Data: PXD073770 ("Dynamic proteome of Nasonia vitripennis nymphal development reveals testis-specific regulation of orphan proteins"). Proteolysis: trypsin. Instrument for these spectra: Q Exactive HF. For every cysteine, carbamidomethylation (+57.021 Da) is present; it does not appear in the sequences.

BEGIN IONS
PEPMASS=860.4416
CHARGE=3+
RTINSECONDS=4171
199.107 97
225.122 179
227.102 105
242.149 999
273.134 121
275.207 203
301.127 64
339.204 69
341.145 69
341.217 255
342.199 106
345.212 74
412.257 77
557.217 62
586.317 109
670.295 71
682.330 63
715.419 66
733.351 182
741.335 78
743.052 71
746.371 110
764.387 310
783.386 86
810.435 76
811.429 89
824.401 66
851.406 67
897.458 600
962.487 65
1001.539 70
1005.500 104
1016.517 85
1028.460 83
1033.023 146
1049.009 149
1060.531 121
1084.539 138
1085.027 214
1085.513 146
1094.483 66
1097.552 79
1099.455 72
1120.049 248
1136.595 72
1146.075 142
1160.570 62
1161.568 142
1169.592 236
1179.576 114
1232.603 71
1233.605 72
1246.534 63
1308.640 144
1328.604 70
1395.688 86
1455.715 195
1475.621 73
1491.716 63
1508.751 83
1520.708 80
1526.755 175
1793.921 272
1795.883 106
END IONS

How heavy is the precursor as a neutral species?
Take the m/z, subtract 1.00728, multiply what remains by 3, and you get 2578.303 Da.

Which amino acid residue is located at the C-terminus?
Lysine, symbol K.

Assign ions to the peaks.
internal EP-CO at 199.11, b2-NH3 at 225.12, internal EP at 227.10, b2 at 242.15, y2 at 275.21, internal PGLA at 339.20, b3 at 341.22, b4 at 412.26, y5 at 682.33, y6 at 810.44, y13-H2O 2+ at 811.43, y15 2+ at 897.46, y17 2+ at 1005.50, y18 2+ at 1049.01, y8 at 1060.53, y19 2+ at 1084.54, y20 2+ at 1120.05, y21-H2O 2+ at 1160.57, y9 at 1161.57, y21 2+ at 1169.59, y22 2+ at 1233.61, y10 at 1308.64, y11 at 1455.72, y12-H2O at 1508.75, y12 at 1526.76, y15 at 1793.92

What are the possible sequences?
LQVAASSEPGLAFFTSYKEYDKK, probability 0.99

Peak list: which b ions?
b2, b3 and b4.